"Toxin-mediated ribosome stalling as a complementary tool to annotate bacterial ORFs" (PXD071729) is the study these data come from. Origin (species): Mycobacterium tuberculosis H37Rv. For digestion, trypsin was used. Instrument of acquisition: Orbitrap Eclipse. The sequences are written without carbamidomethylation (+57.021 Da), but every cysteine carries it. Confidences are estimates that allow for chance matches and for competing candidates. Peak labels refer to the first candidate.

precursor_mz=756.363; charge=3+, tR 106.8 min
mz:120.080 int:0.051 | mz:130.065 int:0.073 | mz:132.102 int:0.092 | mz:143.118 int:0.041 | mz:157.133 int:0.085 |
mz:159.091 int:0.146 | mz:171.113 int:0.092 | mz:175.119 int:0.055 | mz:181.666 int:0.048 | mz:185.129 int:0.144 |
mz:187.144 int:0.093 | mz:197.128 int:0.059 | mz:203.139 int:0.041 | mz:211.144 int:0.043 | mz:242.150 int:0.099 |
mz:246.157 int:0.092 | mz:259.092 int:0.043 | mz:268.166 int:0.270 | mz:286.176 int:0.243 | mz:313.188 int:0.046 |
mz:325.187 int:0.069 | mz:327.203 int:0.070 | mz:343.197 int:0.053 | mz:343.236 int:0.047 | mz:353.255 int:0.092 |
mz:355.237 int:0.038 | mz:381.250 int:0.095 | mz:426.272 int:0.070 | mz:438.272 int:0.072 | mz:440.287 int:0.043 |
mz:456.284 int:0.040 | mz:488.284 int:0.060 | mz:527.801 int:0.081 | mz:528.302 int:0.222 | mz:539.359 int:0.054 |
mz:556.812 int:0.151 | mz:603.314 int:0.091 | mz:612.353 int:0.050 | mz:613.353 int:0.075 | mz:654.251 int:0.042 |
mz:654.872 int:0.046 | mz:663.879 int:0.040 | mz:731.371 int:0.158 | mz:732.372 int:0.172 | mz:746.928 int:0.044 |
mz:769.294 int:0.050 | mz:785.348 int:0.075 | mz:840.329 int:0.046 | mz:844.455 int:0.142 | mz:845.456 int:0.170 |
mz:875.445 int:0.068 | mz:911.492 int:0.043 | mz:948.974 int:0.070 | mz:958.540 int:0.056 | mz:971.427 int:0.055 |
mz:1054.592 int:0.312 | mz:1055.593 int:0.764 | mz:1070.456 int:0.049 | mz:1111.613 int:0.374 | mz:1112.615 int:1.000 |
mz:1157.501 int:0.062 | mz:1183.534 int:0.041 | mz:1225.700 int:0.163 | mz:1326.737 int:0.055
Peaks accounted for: Imm-W = 159.091, b3 = 242.150, y1 = 132.102, b2 = 171.113, y8 = 785.348, b5 = 426.272, y10 = 1157.501, y9 = 971.427, b6 = 539.359, b4 = 313.188, b9 = 911.492, y2 = 203.139, a2 = 143.118
Rank 1: VAAALLDQEAQWWSGHDDAAL (90%)
Share of listed intensity explained: 12%
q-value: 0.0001
Protein's organism: Mycobacterium tuberculosis
Observed mass: 2266.067 Da
Order not fixed by the main ion series: V1-A2, D7-E9, A10-Q11, S14-A19
Apparently also in the isolation window: LATLGPLLQDLEAR, 2+, precursor 755.44. Ions: y1 = 175.119, b2 = 185.129, y2 = 246.157, b3 = 286.176, b5 = 456.284, y4 = 488.284, y5 = 603.314, y6 = 731.371, y7 = 844.455, y9 = 1054.592, y10 = 1111.613